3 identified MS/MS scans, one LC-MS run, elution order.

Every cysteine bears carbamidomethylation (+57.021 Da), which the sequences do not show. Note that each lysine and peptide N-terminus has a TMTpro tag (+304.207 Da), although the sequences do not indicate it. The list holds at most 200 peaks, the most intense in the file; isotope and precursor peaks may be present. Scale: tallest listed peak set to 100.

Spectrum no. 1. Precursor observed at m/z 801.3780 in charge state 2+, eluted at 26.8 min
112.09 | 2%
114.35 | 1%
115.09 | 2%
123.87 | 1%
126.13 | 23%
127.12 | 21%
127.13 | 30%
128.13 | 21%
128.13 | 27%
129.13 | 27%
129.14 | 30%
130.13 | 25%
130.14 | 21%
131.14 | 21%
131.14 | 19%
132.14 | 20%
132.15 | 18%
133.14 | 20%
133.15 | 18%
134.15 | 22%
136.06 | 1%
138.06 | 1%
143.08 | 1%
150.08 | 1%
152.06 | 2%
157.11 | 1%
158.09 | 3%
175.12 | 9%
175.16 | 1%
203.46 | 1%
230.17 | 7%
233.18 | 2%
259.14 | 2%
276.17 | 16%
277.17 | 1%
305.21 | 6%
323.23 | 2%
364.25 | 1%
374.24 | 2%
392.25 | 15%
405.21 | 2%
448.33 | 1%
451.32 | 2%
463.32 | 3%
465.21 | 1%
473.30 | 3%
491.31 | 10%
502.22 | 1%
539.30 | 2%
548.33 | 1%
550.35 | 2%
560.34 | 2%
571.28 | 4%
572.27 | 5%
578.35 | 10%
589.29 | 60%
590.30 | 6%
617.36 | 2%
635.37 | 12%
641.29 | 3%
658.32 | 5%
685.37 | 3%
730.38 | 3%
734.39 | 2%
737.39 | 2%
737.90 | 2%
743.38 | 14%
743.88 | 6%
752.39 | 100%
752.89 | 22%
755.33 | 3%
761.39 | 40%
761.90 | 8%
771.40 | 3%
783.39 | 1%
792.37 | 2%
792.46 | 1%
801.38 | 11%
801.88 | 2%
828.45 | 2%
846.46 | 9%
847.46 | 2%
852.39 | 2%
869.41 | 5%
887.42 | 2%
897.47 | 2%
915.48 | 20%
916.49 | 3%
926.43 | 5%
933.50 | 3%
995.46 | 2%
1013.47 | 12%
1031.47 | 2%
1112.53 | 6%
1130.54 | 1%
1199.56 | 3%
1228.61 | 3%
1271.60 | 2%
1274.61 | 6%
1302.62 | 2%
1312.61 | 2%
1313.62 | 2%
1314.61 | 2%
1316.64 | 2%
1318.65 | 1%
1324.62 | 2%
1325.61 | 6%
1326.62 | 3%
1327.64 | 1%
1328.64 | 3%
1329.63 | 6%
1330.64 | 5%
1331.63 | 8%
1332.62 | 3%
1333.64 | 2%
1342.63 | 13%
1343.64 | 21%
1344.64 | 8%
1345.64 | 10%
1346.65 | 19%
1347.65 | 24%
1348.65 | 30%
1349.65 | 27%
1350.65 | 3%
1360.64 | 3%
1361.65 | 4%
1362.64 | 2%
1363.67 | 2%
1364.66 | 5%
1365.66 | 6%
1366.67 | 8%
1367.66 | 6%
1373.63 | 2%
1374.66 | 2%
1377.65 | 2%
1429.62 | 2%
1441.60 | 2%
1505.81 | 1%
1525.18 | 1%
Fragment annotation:
112.09,imm. R-NH3
126.13,reporter ion
127.12,reporter ion
127.13,reporter ion
128.13,reporter ion
128.13,reporter ion
129.13,reporter ion
129.14,reporter ion
130.13,reporter ion
130.14,reporter ion
131.14,reporter ion
131.14,reporter ion
132.14,reporter ion
132.15,reporter ion
133.14,reporter ion
133.15,reporter ion
134.15,reporter ion
157.11,y1-H2O
158.09,y1-NH3
175.12,y1
259.14,y2-NH3
276.17,y2
277.17,y2 isotope
305.21,cleaved tag
364.25,a1
392.25,b1
405.21,y3
463.32,a2
473.30,b2-H2O
491.31,b2
550.35,a3
560.34,b3-H2O
571.28,y5-H2O
572.27,y5-NH3
578.35,b3
589.29,y5
590.30,y5 isotope
617.36,b4-H2O
635.37,b4
658.32,y6-H3PO4
752.39,parent-H3PO4^2+
752.89,parent-H3PO4^2+ isotope
792.37,parent-H2O^2+
801.38,parent^2+
801.88,parent^2+ isotope
828.45,b6-H2O
846.46,b6
847.46,b6 isotope
869.41,y8-H3PO4
915.48,b7-H3PO4
916.49,b7-H3PO4 isotope
926.43,y9-H3PO4
1013.47,b7
1112.53,y11-H3PO4
1228.61,b10-H3PO4
Putative peptide: SVSGPNS[Phospho]PSETR
P(correct): 98%
Share of listed intensity explained: 65% | Taxon: Homo sapiens | Peptide ends: one end was not made by the enzyme

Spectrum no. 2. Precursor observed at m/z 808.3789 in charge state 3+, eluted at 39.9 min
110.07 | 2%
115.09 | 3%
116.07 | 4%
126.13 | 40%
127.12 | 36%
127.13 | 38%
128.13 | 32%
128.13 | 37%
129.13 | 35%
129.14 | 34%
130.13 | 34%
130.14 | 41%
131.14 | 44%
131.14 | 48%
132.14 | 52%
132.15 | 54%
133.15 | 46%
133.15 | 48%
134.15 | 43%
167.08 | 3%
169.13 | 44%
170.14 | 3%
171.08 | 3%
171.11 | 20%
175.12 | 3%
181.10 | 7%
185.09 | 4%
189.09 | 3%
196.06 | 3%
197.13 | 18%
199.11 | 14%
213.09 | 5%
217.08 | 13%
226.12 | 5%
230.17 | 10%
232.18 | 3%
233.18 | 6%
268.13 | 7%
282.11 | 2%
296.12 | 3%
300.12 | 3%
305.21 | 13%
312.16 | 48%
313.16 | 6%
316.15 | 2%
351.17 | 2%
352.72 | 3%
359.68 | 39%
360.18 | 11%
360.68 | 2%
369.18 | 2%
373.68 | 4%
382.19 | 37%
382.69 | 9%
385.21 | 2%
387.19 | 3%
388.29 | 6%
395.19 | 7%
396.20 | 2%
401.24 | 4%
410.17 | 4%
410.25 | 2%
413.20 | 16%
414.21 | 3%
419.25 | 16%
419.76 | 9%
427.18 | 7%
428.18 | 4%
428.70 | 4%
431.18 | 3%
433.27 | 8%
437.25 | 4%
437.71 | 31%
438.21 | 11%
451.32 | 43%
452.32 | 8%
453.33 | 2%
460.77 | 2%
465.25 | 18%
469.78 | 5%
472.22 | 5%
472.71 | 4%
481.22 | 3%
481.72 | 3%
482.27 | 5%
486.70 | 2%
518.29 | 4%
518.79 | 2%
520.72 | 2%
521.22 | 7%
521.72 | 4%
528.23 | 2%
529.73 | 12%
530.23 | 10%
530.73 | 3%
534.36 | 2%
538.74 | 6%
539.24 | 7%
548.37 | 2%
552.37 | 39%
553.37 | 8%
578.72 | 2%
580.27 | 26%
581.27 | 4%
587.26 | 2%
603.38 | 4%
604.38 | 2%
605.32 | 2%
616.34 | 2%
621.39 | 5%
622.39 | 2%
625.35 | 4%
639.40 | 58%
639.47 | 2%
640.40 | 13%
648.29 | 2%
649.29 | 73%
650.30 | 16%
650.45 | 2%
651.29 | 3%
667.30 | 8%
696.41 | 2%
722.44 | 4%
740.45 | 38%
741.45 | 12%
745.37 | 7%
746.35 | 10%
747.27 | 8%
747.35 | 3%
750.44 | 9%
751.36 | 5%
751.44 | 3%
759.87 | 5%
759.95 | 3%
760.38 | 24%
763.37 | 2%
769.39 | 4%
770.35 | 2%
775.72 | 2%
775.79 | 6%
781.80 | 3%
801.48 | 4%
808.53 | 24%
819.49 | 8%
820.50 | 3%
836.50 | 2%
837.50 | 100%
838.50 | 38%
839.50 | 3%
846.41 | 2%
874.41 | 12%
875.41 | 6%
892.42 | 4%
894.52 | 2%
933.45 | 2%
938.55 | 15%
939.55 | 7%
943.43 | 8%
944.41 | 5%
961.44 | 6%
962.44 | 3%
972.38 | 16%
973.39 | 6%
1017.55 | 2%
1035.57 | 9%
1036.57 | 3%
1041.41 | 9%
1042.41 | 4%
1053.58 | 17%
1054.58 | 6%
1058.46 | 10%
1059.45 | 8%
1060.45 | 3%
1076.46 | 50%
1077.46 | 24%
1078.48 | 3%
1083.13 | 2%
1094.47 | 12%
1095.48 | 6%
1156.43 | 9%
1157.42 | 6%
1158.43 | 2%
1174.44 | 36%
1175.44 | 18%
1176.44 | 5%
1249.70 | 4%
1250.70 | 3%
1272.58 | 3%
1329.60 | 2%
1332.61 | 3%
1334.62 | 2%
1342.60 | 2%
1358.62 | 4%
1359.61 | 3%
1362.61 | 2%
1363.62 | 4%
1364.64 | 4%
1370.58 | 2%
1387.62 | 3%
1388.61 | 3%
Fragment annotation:
126.13,reporter ion
127.12,reporter ion
127.13,reporter ion
128.13,reporter ion
128.13,reporter ion
129.13,reporter ion
129.14,reporter ion
130.13,reporter ion
130.14,reporter ion
131.14,reporter ion
131.14,reporter ion
132.14,reporter ion
132.15,reporter ion
133.15,reporter ion
133.15,reporter ion
134.15,reporter ion
169.13,internal-PV-CO
170.14,internal-PV-CO isotope
171.08,internal-TS-H2O
171.11,internal-TP-CO
181.10,internal-TP-H2O
185.09,internal-DP-CO
189.09,internal-TS
197.13,internal-PV
199.11,internal-TP
213.09,internal-DP
217.08,internal-DT
226.12,internal-PQ
282.11,internal-SDP-H2O
300.12,internal-SDP
305.21,cleaved tag
312.16,internal-DPV
313.16,internal-DPV isotope
316.15,internal-VDT
387.19,internal-TPTS
410.25,y5-H2O^2+
413.20,internal-PVDT
414.21,internal-PVDT isotope
419.25,y5^2+
419.76,y5^2+ isotope
427.18,internal-DPVD
428.18,internal-PQSD
437.25,a1
451.32,y1
452.32,y1 isotope
453.33,y1 2nd isotope
460.77,y6-H2O^2+
465.25,b1
469.78,y6^2+
518.29,y7-H2O^2+
518.79,y7-H2O^2+ isotope
534.36,y2-H2O
552.37,y2
553.37,y2 isotope
580.27,b2
581.27,b2 isotope
616.34,y9-H2O^2+
621.39,y3-H2O
622.39,y3-H2O isotope
625.35,y9^2+
639.40,y3
640.40,y3 isotope
649.29,b3-H3PO4
650.30,b3-H3PO4 isotope
722.44,y4-H2O
740.45,y4
741.45,y4 isotope
746.35,b4-H3PO4
747.27,b3
747.35,b4-H3PO4 isotope
775.72,parent-H3PO4^3+
819.49,y5-H2O
820.50,y5-H2O isotope
837.50,y5
838.50,y5 isotope
839.50,y5 2nd isotope
874.41,b5-H3PO4
875.41,b5-H3PO4 isotope
938.55,y6
939.55,y6 isotope
961.44,b6-H3PO4
962.44,b6-H3PO4 isotope
972.38,b5
973.39,b5 isotope
1035.57,y7-H2O
1036.57,y7-H2O isotope
1041.41,b6-H2O
1042.41,b6-H2O isotope
1053.58,y7
1054.58,y7 isotope
1076.46,b7-H3PO4
1077.46,b7-H3PO4 isotope
1078.48,b7-H3PO4 2nd isotope
1156.43,b7-H2O
1174.44,b7
1175.44,b7 isotope
1176.44,b7 2nd isotope
1249.70,y9
1250.70,y9 isotope
1272.58,b9-H3PO4
1387.62,b10-H3PO4
1388.61,b10-H3PO4 isotope
Putative peptide: CDS[Phospho]PQSDPVDTPTSTK
P(correct): 99%
Share of listed intensity explained: 76% | Taxon: Homo sapiens | Peptide ends: one end was not made by the enzyme

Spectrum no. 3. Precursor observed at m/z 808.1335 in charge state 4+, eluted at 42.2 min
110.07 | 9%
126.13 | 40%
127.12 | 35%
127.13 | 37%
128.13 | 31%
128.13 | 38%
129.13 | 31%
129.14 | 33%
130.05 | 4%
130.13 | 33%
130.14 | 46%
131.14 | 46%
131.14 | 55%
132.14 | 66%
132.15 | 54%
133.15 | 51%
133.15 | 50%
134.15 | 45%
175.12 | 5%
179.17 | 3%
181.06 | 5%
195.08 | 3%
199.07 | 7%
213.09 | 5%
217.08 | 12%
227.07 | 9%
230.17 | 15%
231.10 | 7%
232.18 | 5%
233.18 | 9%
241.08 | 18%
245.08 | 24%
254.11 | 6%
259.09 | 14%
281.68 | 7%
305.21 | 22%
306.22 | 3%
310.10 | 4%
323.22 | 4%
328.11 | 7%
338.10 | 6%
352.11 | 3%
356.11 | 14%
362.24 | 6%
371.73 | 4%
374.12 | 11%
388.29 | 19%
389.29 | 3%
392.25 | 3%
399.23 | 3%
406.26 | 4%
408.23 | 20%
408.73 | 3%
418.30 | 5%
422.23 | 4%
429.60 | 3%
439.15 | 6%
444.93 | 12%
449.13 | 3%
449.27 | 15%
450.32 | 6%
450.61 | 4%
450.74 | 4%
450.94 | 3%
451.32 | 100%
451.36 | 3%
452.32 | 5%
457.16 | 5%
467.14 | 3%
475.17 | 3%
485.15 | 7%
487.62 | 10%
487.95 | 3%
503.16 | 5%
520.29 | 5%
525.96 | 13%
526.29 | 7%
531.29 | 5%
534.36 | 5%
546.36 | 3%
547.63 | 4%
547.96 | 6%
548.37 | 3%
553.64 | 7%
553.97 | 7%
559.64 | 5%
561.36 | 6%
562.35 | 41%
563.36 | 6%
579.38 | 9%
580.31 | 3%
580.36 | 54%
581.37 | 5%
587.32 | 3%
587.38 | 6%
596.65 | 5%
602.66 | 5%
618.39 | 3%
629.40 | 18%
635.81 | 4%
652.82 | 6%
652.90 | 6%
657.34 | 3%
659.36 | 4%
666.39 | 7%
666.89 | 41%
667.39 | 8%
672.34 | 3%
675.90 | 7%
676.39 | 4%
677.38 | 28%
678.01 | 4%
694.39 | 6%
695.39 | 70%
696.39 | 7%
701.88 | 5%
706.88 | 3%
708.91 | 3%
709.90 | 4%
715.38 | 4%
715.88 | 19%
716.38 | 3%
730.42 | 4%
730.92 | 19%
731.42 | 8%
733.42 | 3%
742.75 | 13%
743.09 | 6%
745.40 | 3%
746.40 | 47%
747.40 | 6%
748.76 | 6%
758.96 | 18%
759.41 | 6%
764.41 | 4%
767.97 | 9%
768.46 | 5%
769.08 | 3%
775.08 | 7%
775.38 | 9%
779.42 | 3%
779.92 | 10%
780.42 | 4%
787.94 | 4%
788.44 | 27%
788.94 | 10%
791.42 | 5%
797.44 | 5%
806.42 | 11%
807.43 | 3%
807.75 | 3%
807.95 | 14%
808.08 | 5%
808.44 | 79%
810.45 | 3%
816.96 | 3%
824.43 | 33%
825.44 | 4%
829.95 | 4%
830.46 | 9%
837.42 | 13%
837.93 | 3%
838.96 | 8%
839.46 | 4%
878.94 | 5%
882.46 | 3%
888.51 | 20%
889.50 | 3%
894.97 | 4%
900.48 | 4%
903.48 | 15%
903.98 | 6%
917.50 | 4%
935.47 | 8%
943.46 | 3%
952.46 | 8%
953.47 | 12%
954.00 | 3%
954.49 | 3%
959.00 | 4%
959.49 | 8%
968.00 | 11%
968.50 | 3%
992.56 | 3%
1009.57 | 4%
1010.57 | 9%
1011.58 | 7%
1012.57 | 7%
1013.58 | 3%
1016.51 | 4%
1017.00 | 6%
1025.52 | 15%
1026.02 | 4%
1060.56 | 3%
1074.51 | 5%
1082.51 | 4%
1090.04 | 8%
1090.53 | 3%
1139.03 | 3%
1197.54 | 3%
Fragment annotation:
126.13,reporter ion
127.12,reporter ion
127.13,reporter ion
128.13,reporter ion
128.13,reporter ion
129.13,reporter ion
129.14,reporter ion
130.13,reporter ion
130.14,reporter ion
131.14,reporter ion
131.14,reporter ion
132.14,reporter ion
132.15,reporter ion
133.15,reporter ion
133.15,reporter ion
134.15,reporter ion
199.07,internal-DT-H2O
213.09,internal-TE-H2O
217.08,internal-DT
227.07,internal-ED-H2O
231.10,internal-TE
241.08,internal-EE-H2O
245.08,internal-ED
259.09,internal-EE
281.68,y2-H2O^2+
305.21,cleaved tag
306.22,cleaved tag isotope
356.11,internal-EED-H2O
362.24,b1
374.12,internal-EED
449.27,b2
451.32,y1
452.32,y1 isotope
475.17,internal-DTEE
503.16,internal-EEDE
534.36,a3
562.35,b3
563.36,b3 isotope
580.36,y2
581.37,y2 isotope
587.38,internal-PGK
618.39,internal-GKQ
666.89,b8-H3PO4^2+
667.39,b8-H3PO4^2+ isotope
677.38,b4
695.39,y3
696.39,y3 isotope
706.88,b8-H2O^2+
715.88,b8^2+
716.38,b8^2+ isotope
730.92,b9-H3PO4^2+
731.42,b9-H3PO4^2+ isotope
733.42,internal-GKQD
746.40,b5-H3PO4
747.40,b5-H3PO4 isotope
779.92,b9^2+
780.42,b9^2+ isotope
788.44,b10-H3PO4^2+
788.94,b10-H3PO4^2+ isotope
806.42,y4-H2O
807.43,y4-H2O isotope
824.43,y4
825.44,y4 isotope
837.42,b10^2+
837.93,b10^2+ isotope
838.96,b11-H3PO4^2+
839.46,b11-H3PO4^2+ isotope
878.94,b11-H2O^2+
900.48,b7-H3PO4
903.48,b12-H3PO4^2+
903.98,b12-H3PO4^2+ isotope
935.47,y5-H2O
943.46,b12-H2O^2+
952.46,b12^2+
953.47,y5
968.00,b13-H3PO4^2+
968.50,b13-H3PO4^2+ isotope
1017.00,b13^2+
1025.52,b14-H3PO4^2+
1026.02,b14-H3PO4^2+ isotope
1074.51,b14^2+
1082.51,y6
1090.04,b15-H3PO4^2+
1090.53,b15-H3PO4^2+ isotope
1139.03,b15^2+
1197.54,y7
Putative peptide: GSLDS[Phospho]PGKQDTEEDEEEDEK
P(correct): 99%
Share of listed intensity explained: 69% | Taxon: Homo sapiens | Peptide ends: one end was not made by the enzyme

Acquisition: The analysed material came from Homo sapiens. CSK lysis, reduction/alkylation, LysC/trypsin digestion, TMTpro 16plex labelling, pooling, high pH reversed-phase fractionation, Fe-NTA phosphopeptide enrichment; nanoLC on Aurora C18, 100 min gradient, Orbitrap Exploris 480 turboTMTpro, HCD. Experimental condition: strain: HEC-50B; material: cells; time: 12 days culture; extract: phosphopeptides (Fe-NTA enrichment); mixed conditions: wild type and MAPK14 knockout, 2D monolayer and 3D spheroid; fraction: 4. The protein sample was treated with trypsin for digestion. MS/MS on Orbitrap Exploris 480, fragmentation by HCD.